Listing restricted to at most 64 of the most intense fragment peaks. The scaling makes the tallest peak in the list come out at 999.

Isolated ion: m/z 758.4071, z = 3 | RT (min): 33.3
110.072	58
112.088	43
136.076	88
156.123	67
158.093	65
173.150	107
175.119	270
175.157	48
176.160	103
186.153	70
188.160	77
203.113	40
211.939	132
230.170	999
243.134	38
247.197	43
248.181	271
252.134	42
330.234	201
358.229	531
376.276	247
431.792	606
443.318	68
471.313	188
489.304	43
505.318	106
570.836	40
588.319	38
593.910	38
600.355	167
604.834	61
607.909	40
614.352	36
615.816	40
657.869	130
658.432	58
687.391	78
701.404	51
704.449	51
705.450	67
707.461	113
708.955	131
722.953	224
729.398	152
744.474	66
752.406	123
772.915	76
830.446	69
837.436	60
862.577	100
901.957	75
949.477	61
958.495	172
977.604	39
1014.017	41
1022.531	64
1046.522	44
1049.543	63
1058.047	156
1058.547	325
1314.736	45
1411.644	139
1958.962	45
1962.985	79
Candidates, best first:
1. [TMT6plex]-QIEETESSYDK[TMT6plex]EK[TMT6plex] (99%)
Bonds covered: 12 of 12
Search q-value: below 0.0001
Peak labels: {"imm. Y": 136.076, "intact tag": 230.170, "internal-IE": 243.134, "a1": 330.234, "b1": 358.229, "y1": 376.276, "y3++": 431.792, "a2": 443.318, "b2": 471.313, "y4++": 489.304, "y2": 505.318, "y5++": 570.836, "b3": 600.355, "y6++": 614.352, "y7++": 657.869, "a4": 701.404, "b4": 729.398, "prec-H2O+++": 752.406, "y9++": 772.915, "b5": 830.446, "y10++": 837.436, "y3": 862.577, "y11++": 901.957, "b12++": 949.477, "y12++": 958.495, "y4": 977.604, "b7": 1046.522, "y7": 1314.736, "b10": 1411.644}

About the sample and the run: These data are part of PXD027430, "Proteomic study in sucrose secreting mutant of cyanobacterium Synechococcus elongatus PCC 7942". Organism: Synechococcus elongatus PCC 7942 = FACHB-805. Sample details: strain: PCC 7942. Protease: trypsin. MS used: Q Exactive HF.